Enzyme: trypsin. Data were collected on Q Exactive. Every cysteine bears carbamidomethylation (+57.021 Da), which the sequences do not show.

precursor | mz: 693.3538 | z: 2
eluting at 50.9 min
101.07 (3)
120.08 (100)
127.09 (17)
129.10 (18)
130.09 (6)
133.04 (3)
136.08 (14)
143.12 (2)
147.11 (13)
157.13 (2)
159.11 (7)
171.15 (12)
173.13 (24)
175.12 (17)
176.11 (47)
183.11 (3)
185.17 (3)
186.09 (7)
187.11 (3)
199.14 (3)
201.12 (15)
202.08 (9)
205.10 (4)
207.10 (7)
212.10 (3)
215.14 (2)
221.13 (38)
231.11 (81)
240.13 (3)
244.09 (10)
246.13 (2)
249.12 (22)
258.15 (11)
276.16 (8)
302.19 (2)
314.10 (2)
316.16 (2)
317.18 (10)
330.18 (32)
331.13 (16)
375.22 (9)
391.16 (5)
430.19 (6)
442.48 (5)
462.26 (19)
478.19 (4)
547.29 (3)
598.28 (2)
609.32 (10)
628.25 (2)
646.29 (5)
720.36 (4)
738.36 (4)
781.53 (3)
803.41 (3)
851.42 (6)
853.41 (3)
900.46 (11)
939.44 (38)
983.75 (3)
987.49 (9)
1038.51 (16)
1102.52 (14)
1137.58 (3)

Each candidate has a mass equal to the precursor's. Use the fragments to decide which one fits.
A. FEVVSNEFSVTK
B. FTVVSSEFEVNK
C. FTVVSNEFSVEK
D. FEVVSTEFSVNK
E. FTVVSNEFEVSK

C, namely FTVVSNEFSVEK. b and y ions matched: 1 for A, 5 for B, 10 for C, 2 for D and 8 for E.

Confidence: confident, 99%
Annotated peaks: 147.11 = y1+ | 276.16 = y2+ | 375.22 = y3+ | 462.26 = y4+ | 609.32 = y5+ | 738.36 = y6+ | 939.44 = y8+ | 1038.51 = y9+ | 1137.58 = y10+ | 249.12 = b2+ | 129.10 = y1-H2O+ | 130.09 = y1-NH3+ | 258.15 = y2-H2O+ | 720.36 = y6-H2O+ | 231.11 = b2-H2O+ | 330.18 = b3-H2O+ | 221.13 = a2+ | 159.11 = int(VS-CO) | 171.15 = int(VV-CO) | 173.13 = int(TV-CO) | 183.11 = int(TV-H2O) | 187.11 = int(VS) | 199.14 = int(VV) | 201.12 = int(TV) | 202.08 = int(SN) | 244.09 = int(NE) | 391.16 = int(NEF) | 430.19 = int(VSNE) | 478.19 = int(SNEF) | 120.08 = imm. F